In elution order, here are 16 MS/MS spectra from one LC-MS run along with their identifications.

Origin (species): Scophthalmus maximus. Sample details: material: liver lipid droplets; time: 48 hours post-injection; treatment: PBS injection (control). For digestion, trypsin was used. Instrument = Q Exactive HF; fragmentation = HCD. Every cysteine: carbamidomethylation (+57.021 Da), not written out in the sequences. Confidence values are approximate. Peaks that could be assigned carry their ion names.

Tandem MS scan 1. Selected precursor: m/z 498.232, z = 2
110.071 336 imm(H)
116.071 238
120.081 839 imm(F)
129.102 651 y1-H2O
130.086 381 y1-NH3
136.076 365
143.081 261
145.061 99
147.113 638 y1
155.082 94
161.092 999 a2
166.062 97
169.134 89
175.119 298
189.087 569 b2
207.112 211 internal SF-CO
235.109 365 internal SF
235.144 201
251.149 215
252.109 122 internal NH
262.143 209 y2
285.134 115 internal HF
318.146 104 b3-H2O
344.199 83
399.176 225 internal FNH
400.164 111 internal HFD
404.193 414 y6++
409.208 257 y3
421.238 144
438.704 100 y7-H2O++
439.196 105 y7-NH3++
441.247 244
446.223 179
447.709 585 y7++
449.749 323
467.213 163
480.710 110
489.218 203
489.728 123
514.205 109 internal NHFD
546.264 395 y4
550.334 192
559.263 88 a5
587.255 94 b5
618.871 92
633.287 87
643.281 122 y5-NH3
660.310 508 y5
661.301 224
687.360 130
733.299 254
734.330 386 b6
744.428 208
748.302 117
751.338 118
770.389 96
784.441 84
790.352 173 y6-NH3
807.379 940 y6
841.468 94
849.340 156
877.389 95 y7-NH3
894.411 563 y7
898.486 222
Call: TSFNHFDK (prob. 99%)

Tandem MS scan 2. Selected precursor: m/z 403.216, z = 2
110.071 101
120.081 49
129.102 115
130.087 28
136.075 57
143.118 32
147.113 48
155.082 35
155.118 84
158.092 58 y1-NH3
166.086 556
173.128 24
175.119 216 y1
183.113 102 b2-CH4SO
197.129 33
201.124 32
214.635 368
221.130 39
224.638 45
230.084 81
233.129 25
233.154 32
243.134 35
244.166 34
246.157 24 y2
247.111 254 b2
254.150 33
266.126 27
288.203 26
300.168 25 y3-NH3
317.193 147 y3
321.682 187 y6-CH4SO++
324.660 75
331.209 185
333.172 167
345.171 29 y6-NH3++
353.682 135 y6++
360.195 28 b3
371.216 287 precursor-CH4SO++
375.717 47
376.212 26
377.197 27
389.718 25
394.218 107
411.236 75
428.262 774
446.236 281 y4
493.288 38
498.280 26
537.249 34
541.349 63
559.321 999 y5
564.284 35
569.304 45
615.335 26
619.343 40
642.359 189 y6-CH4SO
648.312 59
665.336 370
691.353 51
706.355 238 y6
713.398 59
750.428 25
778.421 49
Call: VM(ox)LEAAR (prob. 99%)
Likely interfering peptide: KGHAVGDIPGVR/3 at m/z 402.56, with y3 331.21, b4 394.22, y4 428.26, b5 493.29, y5 541.35, b7 665.34, y7 713.40, b8 778.42

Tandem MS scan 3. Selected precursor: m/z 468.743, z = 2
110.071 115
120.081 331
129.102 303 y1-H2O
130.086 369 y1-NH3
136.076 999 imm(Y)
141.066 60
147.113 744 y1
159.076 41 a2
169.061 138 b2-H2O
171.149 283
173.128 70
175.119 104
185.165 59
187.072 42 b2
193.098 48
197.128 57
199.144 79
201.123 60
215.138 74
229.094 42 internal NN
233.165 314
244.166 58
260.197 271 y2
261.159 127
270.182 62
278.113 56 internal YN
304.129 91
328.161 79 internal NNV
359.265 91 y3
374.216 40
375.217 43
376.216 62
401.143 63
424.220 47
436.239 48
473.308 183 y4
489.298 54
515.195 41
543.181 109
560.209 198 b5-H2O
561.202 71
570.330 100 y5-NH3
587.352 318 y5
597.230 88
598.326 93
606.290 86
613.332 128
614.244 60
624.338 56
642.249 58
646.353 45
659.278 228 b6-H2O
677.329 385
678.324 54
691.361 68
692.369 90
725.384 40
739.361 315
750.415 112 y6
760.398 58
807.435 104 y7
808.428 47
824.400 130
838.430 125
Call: EGYNNVIK (prob. 99%)

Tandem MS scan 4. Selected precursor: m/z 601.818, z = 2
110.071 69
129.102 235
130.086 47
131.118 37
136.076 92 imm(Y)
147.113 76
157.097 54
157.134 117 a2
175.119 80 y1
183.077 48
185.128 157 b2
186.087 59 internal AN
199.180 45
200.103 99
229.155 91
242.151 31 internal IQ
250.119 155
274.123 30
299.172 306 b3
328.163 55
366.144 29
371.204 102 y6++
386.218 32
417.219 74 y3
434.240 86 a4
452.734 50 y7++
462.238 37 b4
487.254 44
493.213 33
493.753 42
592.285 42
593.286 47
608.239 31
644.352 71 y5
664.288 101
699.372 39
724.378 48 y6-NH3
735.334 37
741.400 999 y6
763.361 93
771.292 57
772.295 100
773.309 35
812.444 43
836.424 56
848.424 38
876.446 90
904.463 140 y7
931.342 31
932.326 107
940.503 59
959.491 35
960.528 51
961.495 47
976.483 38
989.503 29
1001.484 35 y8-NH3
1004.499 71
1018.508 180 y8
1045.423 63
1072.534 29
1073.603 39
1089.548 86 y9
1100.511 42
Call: IANYPNIQNR (prob. 99%)

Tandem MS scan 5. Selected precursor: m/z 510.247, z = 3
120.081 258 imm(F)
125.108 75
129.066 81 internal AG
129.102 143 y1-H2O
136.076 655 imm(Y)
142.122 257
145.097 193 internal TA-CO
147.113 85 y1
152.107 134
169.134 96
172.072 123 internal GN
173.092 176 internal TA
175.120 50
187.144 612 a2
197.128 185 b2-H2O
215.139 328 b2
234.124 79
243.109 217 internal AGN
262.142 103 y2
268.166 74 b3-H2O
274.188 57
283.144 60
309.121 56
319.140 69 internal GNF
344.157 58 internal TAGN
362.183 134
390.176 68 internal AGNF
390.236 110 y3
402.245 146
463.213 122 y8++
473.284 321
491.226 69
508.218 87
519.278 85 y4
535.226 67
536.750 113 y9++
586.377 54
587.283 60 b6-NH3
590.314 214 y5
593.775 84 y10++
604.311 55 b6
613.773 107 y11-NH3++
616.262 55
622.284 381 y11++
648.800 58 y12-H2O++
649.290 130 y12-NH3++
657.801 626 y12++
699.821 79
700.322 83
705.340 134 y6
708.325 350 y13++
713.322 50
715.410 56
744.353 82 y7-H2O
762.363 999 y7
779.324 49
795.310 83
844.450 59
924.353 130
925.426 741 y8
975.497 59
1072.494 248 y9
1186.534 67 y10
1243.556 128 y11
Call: LTAGNFYGDAEKDK (prob. 99%)
Likely interfering peptide: ESQAHMEELAQVR/3 at m/z 509.91, with y1 175.12, y2 274.19, y3 402.25, y4 473.28, y6 715.41, y7 844.45, y8 975.50

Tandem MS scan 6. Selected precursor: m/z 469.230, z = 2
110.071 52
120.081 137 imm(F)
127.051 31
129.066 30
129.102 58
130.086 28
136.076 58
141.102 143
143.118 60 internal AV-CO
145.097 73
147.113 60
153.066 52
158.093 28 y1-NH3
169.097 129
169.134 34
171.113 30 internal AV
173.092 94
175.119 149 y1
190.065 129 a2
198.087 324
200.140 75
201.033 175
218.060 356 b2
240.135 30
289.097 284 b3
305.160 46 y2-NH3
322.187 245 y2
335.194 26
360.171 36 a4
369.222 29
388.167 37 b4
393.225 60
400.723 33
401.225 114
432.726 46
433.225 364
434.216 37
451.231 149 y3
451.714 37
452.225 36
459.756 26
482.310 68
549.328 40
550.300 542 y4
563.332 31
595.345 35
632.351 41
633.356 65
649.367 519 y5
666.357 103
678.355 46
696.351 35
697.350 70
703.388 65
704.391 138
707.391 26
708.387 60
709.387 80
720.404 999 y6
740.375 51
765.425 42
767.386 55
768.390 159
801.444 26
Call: GCAVVEFR (prob. 99%)

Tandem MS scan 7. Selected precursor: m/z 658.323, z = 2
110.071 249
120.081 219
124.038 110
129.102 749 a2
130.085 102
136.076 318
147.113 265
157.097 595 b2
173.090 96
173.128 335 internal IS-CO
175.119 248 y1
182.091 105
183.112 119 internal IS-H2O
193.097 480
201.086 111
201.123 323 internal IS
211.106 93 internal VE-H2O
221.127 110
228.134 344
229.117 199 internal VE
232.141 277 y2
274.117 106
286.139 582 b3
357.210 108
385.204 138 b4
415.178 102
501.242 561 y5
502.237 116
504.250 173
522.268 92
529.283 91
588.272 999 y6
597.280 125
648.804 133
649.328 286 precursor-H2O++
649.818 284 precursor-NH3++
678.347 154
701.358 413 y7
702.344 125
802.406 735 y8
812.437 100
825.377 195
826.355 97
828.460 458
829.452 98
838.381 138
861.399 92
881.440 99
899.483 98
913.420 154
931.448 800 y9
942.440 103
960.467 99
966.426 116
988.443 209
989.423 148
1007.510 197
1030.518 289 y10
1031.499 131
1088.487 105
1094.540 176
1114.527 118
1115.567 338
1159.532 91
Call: GVEVETISPGDGR (prob. 90%)

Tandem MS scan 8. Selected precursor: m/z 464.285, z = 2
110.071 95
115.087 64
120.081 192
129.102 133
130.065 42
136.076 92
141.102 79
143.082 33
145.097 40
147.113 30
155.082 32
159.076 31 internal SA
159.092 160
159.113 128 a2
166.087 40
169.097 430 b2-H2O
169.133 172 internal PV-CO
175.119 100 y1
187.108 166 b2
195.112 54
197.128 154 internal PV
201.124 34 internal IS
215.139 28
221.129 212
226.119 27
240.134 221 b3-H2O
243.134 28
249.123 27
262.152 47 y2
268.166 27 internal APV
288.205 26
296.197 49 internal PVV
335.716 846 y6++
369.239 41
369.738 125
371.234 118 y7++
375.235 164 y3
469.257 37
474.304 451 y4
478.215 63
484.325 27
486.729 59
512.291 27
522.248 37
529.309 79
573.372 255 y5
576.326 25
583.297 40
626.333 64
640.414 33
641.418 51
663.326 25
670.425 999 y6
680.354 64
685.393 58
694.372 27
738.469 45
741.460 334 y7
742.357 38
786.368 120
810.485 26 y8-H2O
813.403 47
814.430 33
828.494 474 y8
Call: VSAPVVISR (prob. 99%)

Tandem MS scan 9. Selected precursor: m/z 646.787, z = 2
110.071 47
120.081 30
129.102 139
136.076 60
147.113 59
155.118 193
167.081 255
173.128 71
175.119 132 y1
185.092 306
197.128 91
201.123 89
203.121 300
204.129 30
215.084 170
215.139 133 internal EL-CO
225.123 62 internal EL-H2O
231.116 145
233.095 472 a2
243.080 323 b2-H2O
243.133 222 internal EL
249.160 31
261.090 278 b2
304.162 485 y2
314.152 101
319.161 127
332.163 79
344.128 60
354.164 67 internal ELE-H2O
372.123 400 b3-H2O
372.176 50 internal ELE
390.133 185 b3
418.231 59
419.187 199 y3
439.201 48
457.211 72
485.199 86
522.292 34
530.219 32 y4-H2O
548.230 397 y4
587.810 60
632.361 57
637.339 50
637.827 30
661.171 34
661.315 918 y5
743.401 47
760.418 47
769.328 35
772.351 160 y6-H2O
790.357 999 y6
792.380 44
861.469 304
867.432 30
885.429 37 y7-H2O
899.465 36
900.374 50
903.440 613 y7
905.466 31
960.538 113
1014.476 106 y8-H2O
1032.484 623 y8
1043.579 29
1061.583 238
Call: EMELELEDER (prob. 99%)
Likely interfering peptide: VMTVTQTLVDGK/2 at m/z 646.35, with y1 147.11, b2 231.12, y3 319.16, b3 332.16, y4 418.23, y6 632.36, y7 760.42, y8 861.47, y9 960.54, y10 1061.58

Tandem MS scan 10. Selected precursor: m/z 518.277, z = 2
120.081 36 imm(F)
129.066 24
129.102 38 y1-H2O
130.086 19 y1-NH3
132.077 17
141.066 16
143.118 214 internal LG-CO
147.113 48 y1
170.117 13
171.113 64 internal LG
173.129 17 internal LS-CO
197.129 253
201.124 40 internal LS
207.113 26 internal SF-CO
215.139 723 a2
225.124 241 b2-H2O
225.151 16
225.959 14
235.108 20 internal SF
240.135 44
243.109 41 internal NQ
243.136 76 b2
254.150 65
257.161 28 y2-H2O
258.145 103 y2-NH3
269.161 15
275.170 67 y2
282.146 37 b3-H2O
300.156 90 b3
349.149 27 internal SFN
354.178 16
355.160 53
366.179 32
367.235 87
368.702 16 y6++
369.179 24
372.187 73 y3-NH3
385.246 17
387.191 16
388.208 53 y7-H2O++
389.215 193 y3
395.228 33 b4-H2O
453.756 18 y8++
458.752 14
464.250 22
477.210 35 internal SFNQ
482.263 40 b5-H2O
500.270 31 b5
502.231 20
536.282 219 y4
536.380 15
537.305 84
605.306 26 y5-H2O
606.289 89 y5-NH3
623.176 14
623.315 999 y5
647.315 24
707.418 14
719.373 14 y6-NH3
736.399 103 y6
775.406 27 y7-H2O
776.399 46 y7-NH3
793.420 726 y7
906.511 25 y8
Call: ELGLSFNQK (prob. 99%)

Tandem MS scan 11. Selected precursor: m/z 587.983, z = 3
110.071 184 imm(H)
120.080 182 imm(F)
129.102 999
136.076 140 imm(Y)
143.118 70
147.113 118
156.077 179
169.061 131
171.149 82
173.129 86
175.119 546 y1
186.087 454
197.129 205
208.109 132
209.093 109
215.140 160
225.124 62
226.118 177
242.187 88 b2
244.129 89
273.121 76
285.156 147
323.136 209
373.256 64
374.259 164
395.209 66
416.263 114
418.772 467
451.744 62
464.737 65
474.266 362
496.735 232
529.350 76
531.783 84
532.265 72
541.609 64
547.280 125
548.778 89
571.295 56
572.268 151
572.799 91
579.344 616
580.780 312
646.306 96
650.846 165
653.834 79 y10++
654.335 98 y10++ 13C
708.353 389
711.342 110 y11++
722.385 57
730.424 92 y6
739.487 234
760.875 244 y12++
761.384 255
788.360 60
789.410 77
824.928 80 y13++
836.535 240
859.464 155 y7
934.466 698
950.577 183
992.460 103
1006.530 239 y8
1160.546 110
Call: LKVDYHFETVQNLR (prob. 98%)

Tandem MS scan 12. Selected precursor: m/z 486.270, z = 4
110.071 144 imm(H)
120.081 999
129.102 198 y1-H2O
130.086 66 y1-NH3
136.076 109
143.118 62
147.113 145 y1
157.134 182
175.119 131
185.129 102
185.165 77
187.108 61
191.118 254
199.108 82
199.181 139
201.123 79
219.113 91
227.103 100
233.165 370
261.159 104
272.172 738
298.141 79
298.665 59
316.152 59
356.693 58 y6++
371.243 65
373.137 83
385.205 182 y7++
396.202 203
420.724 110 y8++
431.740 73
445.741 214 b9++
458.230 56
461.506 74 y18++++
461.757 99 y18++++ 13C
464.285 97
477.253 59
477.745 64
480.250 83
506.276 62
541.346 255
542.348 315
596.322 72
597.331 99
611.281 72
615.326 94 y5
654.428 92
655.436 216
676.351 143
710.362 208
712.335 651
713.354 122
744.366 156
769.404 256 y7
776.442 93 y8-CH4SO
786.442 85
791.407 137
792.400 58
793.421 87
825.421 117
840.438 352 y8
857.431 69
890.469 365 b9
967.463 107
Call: VPSIHAIGDVIAGPM(ox)LAHK (prob. 90%)

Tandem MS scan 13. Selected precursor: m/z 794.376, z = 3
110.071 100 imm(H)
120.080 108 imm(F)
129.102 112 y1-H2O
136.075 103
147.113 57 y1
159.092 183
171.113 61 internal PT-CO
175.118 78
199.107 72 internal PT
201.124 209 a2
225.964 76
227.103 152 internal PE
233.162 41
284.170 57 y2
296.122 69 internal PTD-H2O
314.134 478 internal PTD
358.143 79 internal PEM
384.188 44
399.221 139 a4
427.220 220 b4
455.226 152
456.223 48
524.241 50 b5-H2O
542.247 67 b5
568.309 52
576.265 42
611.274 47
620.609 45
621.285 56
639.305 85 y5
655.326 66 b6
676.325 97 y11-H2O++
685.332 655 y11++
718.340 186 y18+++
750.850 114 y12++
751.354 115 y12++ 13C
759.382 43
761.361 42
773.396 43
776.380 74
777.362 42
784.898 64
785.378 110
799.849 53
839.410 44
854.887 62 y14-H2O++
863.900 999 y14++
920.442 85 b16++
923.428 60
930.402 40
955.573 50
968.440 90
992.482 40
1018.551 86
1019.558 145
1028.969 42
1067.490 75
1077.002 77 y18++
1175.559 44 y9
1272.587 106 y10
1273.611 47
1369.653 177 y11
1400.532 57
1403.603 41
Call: DLPTDIPEMPPCTFKPEEHK (prob. 99%)

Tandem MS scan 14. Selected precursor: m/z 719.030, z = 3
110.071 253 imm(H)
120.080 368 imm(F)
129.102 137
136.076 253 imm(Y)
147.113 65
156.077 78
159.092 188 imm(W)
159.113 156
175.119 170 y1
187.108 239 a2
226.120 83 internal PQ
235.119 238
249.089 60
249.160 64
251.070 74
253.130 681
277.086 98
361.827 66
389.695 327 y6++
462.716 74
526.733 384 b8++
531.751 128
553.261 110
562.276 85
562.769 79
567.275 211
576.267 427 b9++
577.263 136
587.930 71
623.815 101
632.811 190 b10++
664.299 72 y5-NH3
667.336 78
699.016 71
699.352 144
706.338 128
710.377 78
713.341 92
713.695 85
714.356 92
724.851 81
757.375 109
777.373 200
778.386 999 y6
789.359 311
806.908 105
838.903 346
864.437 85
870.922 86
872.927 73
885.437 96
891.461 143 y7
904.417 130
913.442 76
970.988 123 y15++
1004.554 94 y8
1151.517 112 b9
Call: DVWTHFHEVLLPQYSQR (prob. 90%)

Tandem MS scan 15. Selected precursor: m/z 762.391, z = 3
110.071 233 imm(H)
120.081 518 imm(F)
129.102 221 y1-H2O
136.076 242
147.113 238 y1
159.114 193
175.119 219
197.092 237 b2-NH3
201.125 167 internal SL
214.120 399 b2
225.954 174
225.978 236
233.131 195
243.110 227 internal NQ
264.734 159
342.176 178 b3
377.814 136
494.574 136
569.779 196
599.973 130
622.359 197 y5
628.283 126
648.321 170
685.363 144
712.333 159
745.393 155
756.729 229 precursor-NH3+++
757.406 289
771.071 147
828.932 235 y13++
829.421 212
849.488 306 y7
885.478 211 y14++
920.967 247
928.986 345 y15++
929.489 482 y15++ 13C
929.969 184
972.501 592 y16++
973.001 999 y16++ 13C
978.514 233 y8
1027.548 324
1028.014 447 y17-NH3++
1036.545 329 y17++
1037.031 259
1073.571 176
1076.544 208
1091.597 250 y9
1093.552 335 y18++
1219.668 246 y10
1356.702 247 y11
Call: VNQSSLNWHQLENLTNFIK (prob. 99%)

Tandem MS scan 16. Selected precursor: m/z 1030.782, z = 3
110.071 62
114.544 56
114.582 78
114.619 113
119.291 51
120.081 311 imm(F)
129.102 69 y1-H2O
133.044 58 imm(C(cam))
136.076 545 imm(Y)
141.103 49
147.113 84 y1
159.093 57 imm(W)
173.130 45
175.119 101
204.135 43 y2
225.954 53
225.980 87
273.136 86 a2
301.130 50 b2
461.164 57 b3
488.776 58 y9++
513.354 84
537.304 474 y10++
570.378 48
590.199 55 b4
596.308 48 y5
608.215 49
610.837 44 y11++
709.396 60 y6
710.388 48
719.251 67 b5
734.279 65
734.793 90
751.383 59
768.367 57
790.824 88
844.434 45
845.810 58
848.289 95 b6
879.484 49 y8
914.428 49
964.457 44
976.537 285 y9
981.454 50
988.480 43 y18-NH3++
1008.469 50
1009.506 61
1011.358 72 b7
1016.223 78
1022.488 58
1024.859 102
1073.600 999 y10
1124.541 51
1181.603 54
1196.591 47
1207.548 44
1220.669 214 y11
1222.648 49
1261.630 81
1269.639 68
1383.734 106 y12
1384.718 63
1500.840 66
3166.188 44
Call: NWCEEEYSGGCYTAYFPPGILTQYGK (prob. 99%)